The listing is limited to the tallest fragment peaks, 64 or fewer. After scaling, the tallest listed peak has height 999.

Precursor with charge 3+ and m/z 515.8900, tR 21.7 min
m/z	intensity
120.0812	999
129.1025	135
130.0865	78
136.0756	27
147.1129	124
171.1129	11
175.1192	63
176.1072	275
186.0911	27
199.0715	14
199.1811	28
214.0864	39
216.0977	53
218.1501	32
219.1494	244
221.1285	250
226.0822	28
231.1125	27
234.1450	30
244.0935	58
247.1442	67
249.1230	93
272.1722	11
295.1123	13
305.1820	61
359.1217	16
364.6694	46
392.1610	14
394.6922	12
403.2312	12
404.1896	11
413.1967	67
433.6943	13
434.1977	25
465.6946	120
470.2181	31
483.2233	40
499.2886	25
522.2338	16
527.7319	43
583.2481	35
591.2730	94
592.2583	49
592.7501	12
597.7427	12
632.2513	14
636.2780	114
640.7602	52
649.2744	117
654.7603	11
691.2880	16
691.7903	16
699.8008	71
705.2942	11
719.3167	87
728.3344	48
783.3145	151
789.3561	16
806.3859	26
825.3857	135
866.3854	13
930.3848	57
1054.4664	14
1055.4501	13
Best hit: FTNEDNPHGNDSAK - 0.99
Modifications: none; Monoisotopic mass: 1544.6492 Da; Share of listed intensity explained: 62%; Protein: X-ray repair cross-complementing protein 6 (XRCC6, P12956); Position in protein: 169-182; Measured neutral mass: 1544.648 Da
Assigned peaks: 120.08 is immonium F | 129.10 is y1-H2O | 130.09 is y1-NH3 | 147.11 is y1 | 216.10 is int. TN | 218.15 is y2 | 221.13 is a2 | 226.08 is int. NE-H2O | 231.11 is b2-H2O | 244.09 is int. NE | 249.12 is b2 | 305.18 is y3 | 359.12 is int. NED | 364.67 is y7++ | 404.19 is y8-H2O++ | 413.20 is y8++ | 470.22 is y9++ | 527.73 is y10++ | 583.25 is y11-H2O++ | 591.27 is y6 | 592.26 is y11++ | 640.76 is y12-NH3++ | 649.27 is y12++ | 691.29 is y13-NH3++ | 691.79 is y13-NH3++ isotope | 699.80 is y13++ | 728.33 is y7 | 825.39 is y8

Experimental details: Sample from Homo sapiens. The sample: material: cord blood-derived erythroid cells; fraction: SCX fraction 2; method: Q Exactive, label-free. Fragmentation: HCD.